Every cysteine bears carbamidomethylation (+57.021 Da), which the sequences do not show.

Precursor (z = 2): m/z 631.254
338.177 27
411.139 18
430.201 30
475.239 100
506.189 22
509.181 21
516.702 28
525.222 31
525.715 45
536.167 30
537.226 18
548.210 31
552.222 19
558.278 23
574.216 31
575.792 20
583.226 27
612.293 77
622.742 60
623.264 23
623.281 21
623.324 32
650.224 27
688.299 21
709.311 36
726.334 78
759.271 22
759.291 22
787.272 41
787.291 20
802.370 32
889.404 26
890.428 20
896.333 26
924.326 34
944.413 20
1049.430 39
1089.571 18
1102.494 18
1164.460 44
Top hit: PDCYNHHYR
Confidence: almost certain, 99%
Cleavages seen: 7 of 8 | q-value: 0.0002 | Cleavage: one end was not made by the enzyme | Order not shown by the fragments: Y8-R9
Assignments: {"y2": 338.177, "y3": 475.239, "y7-NH3^2+": 516.702, "y7^2+": 525.222, "y8-NH3^2+": 574.216, "y4": 612.293, "precursor-NH3^2+": 622.742, "b5": 650.224, "y5-NH3": 709.311, "y5": 726.334, "b6": 787.291, "y6": 889.404, "b7": 924.326, "y7": 1049.430, "y8": 1164.460}

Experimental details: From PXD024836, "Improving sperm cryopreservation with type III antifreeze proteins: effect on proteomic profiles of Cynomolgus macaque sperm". Experimental condition: organism: Macaca fascicularis; material: sperm. The proteins were cleaved with trypsin. Mass spectrometer: timsTOF Pro.